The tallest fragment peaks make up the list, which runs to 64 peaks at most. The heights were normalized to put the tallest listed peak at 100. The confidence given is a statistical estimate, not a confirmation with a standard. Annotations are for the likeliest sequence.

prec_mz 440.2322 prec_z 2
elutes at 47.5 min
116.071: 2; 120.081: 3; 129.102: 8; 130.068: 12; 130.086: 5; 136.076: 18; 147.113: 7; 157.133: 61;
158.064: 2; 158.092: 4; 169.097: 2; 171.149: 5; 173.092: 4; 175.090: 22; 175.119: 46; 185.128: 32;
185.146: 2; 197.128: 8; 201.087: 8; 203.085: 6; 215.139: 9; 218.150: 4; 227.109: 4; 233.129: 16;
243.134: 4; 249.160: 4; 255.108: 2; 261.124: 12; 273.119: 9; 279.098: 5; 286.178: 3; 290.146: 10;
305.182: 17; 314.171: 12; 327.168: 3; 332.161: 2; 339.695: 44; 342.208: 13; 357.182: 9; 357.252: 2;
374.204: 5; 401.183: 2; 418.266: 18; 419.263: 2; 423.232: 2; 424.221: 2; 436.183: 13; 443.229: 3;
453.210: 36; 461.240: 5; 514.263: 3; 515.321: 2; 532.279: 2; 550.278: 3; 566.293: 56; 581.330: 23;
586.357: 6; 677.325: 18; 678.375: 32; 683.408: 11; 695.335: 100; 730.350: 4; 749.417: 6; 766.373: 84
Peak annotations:
y1 +R: 175.119
y2 +D: 290.146
y3 +Y: 453.210
y4 +L: 566.293
y5 +E: 695.335
y6 +A: 766.373
b2 +LA: 185.128
b3 +E: 314.171
y1-NH3: 158.092
y2-NH3: 273.119
y3-NH3: 436.183
y5-H2O: 677.325
a2: 157.133
a3: 286.178
internal-AE-CO: 173.092
internal-AE: 201.087
internal-EL-CO: 215.139
internal-EL: 243.134
internal-YD: 279.098
Imm-Y: 136.076
Candidate: LAELYDR
Match probability: 99%
PTMs: none; Matched intensity: 60%; Bond coverage: 6 of 6; Residues the ladder does not order: none
Probable second peptide in the scan: MAPYISAK (2+), giving y1 147.113, b2 203.085, y2 218.150, y3 305.182, y4 418.266, y5 581.330, y7 749.417

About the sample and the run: Biological source: Arabidopsis thaliana. Experimental condition: material: leaf; extract: anti-GFP immunoprecipitate, on-bead tryptic digest. The proteins underwent trypsin digestion. Spectrometer: LTQ Orbitrap.